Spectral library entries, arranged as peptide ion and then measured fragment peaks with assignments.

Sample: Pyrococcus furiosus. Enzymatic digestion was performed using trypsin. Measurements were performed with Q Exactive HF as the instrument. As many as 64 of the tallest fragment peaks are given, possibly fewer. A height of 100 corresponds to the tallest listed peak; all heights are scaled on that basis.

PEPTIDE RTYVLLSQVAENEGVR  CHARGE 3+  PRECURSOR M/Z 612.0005
110.072(12)
120.082(15)
129.102(29)
130.086(9)
130.678(6)
135.235(6)
136.077(15) imm. Y
144.138(6)
144.888(5)
147.113(14)
173.129(11)
175.119(40) y1
187.073(7) internal-EG
199.182(30)
206.644(100)
239.096(6)
265.117(7) internal-TY
303.581(17)
331.208(12) y3
355.069(17)
357.068(11)
359.848(6)
388.645(8)
520.288(40) b4
574.301(24) y5
633.372(71) b5
703.340(28) y6
718.465(11) a6
746.450(15) b6
774.374(71) y7
873.438(14) y8
874.458(7)
961.545(38) b8
995.427(9)
P(correct): 0.99

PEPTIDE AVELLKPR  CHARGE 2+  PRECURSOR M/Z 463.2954
110.071(4)
112.273(5)
120.081(5)
125.995(3)
129.102(28)
141.065(3)
143.118(100) a2
159.077(3)
165.054(5)
167.056(6)
171.113(53) b2
175.119(18) y1
178.052(4)
183.266(4)
201.963(3)
206.390(64)
213.022(4)
215.139(7) internal-EL-CO
234.177(8)
242.186(4) internal-LK
243.134(5) internal-EL
255.143(8) y2-NH3
272.171(28) y2
277.096(4)
300.155(18) b3
303.534(6)
313.721(4) y5++
321.122(97)
357.124(4)
359.027(19)
360.029(57)
369.237(17) y6-H2O++
374.671(3)
378.240(5) y6++
400.268(21) y3
409.084(4)
430.088(4)
513.351(38) y4
626.435(27) y5
646.400(4)
755.476(59) y6
P(correct): 0.99

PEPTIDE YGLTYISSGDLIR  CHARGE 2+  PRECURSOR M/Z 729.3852
130.064(10)
135.780(16)
136.062(69)
150.261(8)
160.042(18)
168.171(8)
175.119(47) y1
183.808(9)
196.543(9)
206.653(59)
219.146(9)
221.093(48) b2
225.957(8)
226.824(9)
265.118(12) internal-TY
330.703(9)
401.288(34) y3
406.575(10)
417.208(10) b4-H2O
660.366(10) y6
747.399(100) y7
860.486(65) y8
1023.540(63) y9
1124.581(58) y10
1298.757(11)
P(correct): 0.99